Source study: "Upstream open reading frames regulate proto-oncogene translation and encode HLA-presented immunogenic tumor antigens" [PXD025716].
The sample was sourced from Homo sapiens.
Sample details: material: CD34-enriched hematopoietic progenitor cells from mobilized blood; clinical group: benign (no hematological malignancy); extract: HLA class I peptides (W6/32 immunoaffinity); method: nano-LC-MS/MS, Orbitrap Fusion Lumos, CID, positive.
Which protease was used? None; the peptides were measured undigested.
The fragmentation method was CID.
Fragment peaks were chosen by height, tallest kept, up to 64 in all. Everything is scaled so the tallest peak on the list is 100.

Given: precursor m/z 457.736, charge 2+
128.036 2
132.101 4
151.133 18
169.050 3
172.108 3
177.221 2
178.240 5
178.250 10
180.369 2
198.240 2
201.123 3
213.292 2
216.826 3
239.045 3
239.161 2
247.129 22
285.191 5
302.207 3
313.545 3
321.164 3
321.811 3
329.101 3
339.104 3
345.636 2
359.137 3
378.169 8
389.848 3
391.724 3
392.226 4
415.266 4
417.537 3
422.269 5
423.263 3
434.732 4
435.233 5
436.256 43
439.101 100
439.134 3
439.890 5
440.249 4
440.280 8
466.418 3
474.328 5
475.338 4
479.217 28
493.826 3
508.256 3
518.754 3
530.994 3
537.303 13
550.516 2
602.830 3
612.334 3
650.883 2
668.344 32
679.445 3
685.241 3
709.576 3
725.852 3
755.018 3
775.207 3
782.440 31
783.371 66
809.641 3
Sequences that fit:
#1 APGPITMDL	confident
Molecular formula: C40H67N9O13S; Intensity explained: 40%; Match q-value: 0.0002; Neutral mass: 913.457 Da; Residues whose order the peaks leave open: A1-I5
Annotation:
128.036 2 ?
132.101 4 y1
151.133 18 ?
169.050 3 ?
172.108 3 ?
177.221 2 ?
178.240 5 ?
178.250 10 ?
180.369 2 ?
198.240 2 ?
201.123 3 ?
213.292 2 ?
216.826 3 ?
239.045 3 ?
239.161 2 ?
247.129 22 y2
285.191 5 ?
302.207 3 ?
313.545 3 ?
321.164 3 ?
321.811 3 ?
329.101 3 ?
339.104 3 ?
345.636 2 ?
359.137 3 ?
378.169 8 y3
389.848 3 ?
391.724 3 ?
392.226 4 ?
415.266 4 ?
417.537 3 ?
422.269 5 ?
423.263 3 ?
434.732 4 ?
435.233 5 ?
436.256 43 b5
439.101 100 ?
439.134 3 ?
439.890 5 ?
440.249 4 ?
440.280 8 ?
466.418 3 ?
474.328 5 ?
475.338 4 ?
479.217 28 y4
493.826 3 ?
508.256 3 ?
518.754 3 ?
530.994 3 ?
537.303 13 b6
550.516 2 ?
602.830 3 ?
612.334 3 ?
650.883 2 ?
668.344 32 b7
679.445 3 ?
685.241 3 ?
709.576 3 ?
725.852 3 ?
755.018 3 ?
775.207 3 ?
782.440 31 ?
783.371 66 b8
809.641 3 ?